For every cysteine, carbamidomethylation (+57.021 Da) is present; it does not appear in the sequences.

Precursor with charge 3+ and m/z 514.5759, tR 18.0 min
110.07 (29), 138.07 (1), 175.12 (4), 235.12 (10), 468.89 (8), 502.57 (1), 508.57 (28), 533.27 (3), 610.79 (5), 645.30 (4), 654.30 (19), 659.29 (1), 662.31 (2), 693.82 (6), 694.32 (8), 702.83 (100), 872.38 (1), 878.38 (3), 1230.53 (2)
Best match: HPSWRSEETQER
Confidence: high, 99%
Modifications: none; Elemental formula: C64H96N22O23; Calculated mass: 1540.7019 Da; Precursor error: +2.6 ppm; Intensity explained: 97%; Cleavages seen: 7 of 11; Protein: Eukaryotic translation initiation factor 4B (EIF4B, P23588); Residues: 404-415; Protein's organism: Homo sapiens; Residues the ladder does not order: W4-R5, S6-E7, T9-E11
Ion assignments:
175.12  y(1) +R
533.27  y(4) +TQE
662.31  y(5) +E
878.38  y(7) +SE
610.79  y(9) 2+ +WR
654.30  y(10) 2+ +S
702.83  y(11) 2+ +P
468.89  y(11) 3+
235.12  b(2) +HP
645.30  y(10)-H2O 2+
693.82  y(11)-H2O 2+
694.32  y(11)-NH3 2+
508.57  prec-H2O 3+
110.07  immonium H

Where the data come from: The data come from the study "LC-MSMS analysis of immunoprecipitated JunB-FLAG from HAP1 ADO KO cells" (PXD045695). Species sampled: Homo sapiens. Recorded for this sample: strain: HAP1; material: cells; genotype: ADO knockout, transfected with JUNB-FLAG plasmid; health: chronic myelogenous leukemia derived cell line; treatment: non-targeting control siRNA; dose: 25 nM siRNA; medium: IMDM; extract: JUNB-FLAG immunoprecipitation (Flag-Trap), Arg-C digest. Acquisition details: instrument Orbitrap Eclipse, fragmentation HCD.